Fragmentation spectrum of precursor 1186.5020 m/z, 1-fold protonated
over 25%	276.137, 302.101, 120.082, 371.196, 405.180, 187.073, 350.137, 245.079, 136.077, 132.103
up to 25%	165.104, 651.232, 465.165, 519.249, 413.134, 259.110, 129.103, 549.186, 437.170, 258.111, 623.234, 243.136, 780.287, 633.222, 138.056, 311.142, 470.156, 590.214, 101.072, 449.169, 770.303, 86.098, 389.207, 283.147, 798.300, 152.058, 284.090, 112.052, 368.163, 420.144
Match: GEDEGYFQEL
Match probability: 0.99
Modifications: none | Formula: C52H71N11O21 | Theoretical neutral mass: 1185.4826 Da | Bond coverage: 5 of 9 | Species: Homo sapiens | Neutral mass: 1185.495 Da | Stretches of unproven order: G1-E2, E4-Y6, Q8-E9
Peak assignments: {"302.101": "b3", "120.082": "Imm-F", "371.196": "y3-H2O", "405.180": "FQE internal", "187.073": "b2", "350.137": "EGY internal", "136.077": "Imm-Y", "132.103": "y1", "651.232": "b6", "465.165": "DEGY internal", "623.234": "a6", "243.136": "y2-H2O", "780.287": "b7-H2O", "633.222": "b6-H2O", "470.156": "b5-H2O", "101.072": "Imm-Q", "770.303": "a7", "86.098": "Imm-L/I", "389.207": "y3", "798.300": "b7", "368.163": "GYF internal"}

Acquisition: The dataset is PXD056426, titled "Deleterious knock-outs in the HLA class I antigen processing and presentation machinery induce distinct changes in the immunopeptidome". Species of origin: Homo sapiens. Conditions of this sample: strain: HAP1; material: cultured cells; extract: HLA class I immunopeptides (W6/32 immunoprecipitation). Digestion: none; peptides measured without protease treatment. Mass spectrometer Q Exactive HF, fragmentation HCD.